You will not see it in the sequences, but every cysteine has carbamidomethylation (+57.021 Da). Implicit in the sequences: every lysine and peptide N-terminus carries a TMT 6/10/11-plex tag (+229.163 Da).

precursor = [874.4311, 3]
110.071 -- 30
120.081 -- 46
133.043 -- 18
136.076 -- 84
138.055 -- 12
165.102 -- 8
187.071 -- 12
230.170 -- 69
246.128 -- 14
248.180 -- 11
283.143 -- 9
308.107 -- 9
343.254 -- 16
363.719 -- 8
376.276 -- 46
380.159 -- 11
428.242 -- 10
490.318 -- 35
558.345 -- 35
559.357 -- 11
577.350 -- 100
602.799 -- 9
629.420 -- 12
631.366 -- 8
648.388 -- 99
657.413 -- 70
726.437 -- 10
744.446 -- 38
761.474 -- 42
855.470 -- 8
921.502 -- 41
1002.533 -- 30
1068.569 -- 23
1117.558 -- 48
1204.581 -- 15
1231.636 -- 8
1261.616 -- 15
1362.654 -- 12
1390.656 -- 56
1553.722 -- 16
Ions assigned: 120.08 is immonium F | 133.04 is immonium C(cam) | 136.08 is immonium Y | 187.07 is internal-GE | 230.17 is cleaved tag | 308.11 is internal-FC | 343.25 is b1+ | 376.28 is y1+ | 490.32 is y2+ | 558.35 is b3+ | 577.35 is y3+ | 629.42 is a4+ | 631.37 is y4-NH3+ | 648.39 is y4+ | 657.41 is b4+ | 726.44 is b5-H2O+ | 744.45 is b5+ | 761.47 is y5+ | 855.47 is b6-H2O+ | 921.50 is y6+ | 1002.53 is b7+ | 1068.57 is y7+ | 1117.56 is b8+ | 1204.58 is b9+ | 1231.64 is y8+ | 1261.62 is b10+ | 1362.65 is a11+ | 1390.66 is b11+ | 1553.72 is b12+
Peptide: ITNVSEEDSGEYFCLASNK (0.99)
Mods: only the fixed ones
Chemical formula: C107[13C]8H179N25[15N]2O40S
Precursor error: -0.7 ppm
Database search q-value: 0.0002
From protein: Neurofascin (NFASC, O94856)
Protein positions: 303-321
Species: Homo sapiens
Residues the ladder does not order: T2-N3

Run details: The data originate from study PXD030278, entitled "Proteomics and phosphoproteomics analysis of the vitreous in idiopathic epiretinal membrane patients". Sample species: Homo sapiens. The study characterizes the vitreous proteome and phosphoproteome of patients with idiopathic epiretinal membrane, compared with patients with idiopathic macular hole as controls, to find fibrosis-related biomarkers and therapeutic targets. Samples were TMT-labelled and pooled, with parallel reaction monitoring used for verification. The proteins underwent trypsin digestion. These are HCD spectra acquired on Orbitrap Exploris 480.